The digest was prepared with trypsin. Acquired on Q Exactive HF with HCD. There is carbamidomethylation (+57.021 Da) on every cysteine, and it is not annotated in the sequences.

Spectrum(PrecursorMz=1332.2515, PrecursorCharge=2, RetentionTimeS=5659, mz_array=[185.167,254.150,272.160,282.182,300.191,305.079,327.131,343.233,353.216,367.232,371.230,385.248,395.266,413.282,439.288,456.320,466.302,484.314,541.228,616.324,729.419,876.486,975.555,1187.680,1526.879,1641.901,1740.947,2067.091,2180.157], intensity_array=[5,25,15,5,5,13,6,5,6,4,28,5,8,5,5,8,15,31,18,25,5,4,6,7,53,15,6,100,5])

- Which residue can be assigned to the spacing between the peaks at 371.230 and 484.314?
  Observed 113.084, residue mass 113.084, matched to leucine or isoleucine (L/I).

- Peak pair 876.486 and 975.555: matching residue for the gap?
  Delta = 99.069; match: valine (V) (residue mass 99.068).

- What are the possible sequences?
    ASLVLIPNDVDPIELVVFLPALCR	0.99

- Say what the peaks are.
  616.324 y(5), 729.419 y(6), 876.486 y(7), 975.555 y(8), 1187.680 y(10), 1526.879 y(13), 1641.901 y(14), 1740.947 y(15), 2067.091 y(18), 2180.157 y(19), 272.160 b(3), 371.230 b(4), 484.314 b(5), 254.150 b(3)-H2O, 353.216 b(4)-H2O, 466.302 b(5)-H2O, 343.233 a(4), 456.320 a(5), 282.182 internal LPA, 300.191 internal SLV, 327.131 internal PND, 395.266 internal LPAL, 541.228 internal PNDVD

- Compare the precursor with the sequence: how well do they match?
  The calculated m/z comes out at 1332.2457, for an error of +4.4 ppm.

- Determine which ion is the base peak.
  What appears at m/z 2067.091 is y(18), namely the last 18 residues (PNDVDPIELVVFLPALCR), charge 1+.